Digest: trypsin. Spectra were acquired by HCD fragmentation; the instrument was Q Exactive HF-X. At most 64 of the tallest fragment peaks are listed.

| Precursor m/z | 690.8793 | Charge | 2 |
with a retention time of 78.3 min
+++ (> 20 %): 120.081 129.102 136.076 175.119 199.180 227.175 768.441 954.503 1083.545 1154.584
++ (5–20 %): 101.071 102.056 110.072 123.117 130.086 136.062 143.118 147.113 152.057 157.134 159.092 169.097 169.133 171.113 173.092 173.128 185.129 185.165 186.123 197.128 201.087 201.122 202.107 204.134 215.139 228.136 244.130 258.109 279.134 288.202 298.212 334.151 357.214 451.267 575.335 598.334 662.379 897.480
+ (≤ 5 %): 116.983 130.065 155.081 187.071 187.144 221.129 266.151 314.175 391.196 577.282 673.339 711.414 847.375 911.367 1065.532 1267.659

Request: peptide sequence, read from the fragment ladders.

Taking the precursor at m/z 690.8793 with its charge of 2+, we get a neutral mass of 1379.744 Da.

y ions read from the C-terminal end; the starting point is water plus a proton (19.018):
y1 175.119: +156.101 = R
y2 288.202: +113.083 = L/I
y3 451.267: +163.065 = Y
y4 598.334: +147.067 = F
y5 711.414: +113.080 = L/I
y6 768.441: +57.027 = G
y7 897.480: +129.039 = E
y8 954.503: +57.023 = G
y9 1083.545: +129.042 = E
y10 1154.584: +71.039 = A
y11 1267.659: +113.075 = L/I
Difference between MH+ and the last y ion: 113.09 = L/I

The b-ion series, read from the N-terminus, with a start of 1.007 (one proton):
b2 227.175: +226.168 = possibly L/I + L/I
b3 298.212: +71.037 = A

The matched sequence, LLAEGEGLFYLR, has a theoretical mass of 1379.745 Da. Telling L from I takes more than these masses.

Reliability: 99%
Peak assignments:
175.119,y1+
288.202,y2+
451.267,y3+
598.334,y4+
711.414,y5+
768.441,y6+
897.480,y7+
954.503,y8+
1083.545,y9+
1154.584,y10+
1267.659,y11+
227.175,b2+
298.212,b3+
1065.532,y9-H2O+
199.180,a2+
143.118,internal GL-CO
157.134,internal LA-CO
171.113,internal GL
173.092,internal AE-CO
185.129,internal LA
187.071,internal EG
201.087,internal AE
258.109,internal AEG
102.056,Imm-E
120.081,Imm-F
136.076,Imm-Y